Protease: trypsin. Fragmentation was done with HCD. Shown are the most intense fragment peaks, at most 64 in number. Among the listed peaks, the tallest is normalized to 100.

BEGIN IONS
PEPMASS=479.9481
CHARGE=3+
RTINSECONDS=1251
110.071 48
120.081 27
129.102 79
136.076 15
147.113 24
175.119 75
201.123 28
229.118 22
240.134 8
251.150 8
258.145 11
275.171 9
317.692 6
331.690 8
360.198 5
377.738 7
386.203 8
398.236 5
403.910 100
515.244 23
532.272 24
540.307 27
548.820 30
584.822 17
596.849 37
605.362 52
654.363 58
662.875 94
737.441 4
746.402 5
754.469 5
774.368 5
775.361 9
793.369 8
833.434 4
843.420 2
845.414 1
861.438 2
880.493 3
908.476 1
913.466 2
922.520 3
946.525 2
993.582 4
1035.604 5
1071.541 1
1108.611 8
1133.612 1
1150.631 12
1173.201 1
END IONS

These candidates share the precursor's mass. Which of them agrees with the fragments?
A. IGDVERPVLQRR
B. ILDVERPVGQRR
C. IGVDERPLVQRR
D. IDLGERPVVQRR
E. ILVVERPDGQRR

D fits best. Matched b and y ions by option: 2 for A, 4 for B, 4 for C, 8 for D and 3 for E.

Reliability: near certain
Annotation:
* 175.119 = y1
* 754.469 = y6
* 377.738 = y6^2
* 548.820 = y9^2
* 605.362 = y10^2
* 403.910 = y10^3
* 662.875 = y11^2
* 229.118 = b2
* 880.493 = b8
* 737.441 = y6-17
* 540.307 = y9-17^2
* 596.849 = y10-17^2
* 654.363 = y11-17^2
* 201.123 = a2